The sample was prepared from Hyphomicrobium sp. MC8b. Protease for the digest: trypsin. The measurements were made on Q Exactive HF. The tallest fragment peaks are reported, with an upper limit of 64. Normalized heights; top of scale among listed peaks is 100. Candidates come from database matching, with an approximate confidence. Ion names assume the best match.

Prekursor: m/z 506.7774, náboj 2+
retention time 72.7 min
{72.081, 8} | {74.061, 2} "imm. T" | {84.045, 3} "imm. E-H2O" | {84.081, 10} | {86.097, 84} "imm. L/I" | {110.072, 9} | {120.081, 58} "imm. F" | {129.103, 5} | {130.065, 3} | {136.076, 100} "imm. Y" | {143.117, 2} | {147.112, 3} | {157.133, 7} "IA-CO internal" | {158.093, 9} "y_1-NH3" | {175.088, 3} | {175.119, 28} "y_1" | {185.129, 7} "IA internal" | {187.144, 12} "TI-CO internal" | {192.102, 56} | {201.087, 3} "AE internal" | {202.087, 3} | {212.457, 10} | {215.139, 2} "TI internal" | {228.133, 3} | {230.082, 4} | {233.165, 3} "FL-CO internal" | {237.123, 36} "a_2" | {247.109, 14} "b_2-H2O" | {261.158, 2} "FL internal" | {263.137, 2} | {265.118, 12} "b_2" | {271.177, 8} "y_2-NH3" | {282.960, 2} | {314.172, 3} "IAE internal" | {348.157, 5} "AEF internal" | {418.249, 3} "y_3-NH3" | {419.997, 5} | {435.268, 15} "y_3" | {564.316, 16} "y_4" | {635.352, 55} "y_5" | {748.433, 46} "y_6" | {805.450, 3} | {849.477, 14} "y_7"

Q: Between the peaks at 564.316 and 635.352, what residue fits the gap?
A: The spacing of 71.036 matches alanine (A), whose residue mass is 71.037.

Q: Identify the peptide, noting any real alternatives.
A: YTIAEFLR (almost certain)

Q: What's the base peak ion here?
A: m/z 136.076 is assigned as imm. Y, that is, the immonium ion of tyrosine.

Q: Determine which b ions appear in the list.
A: b2.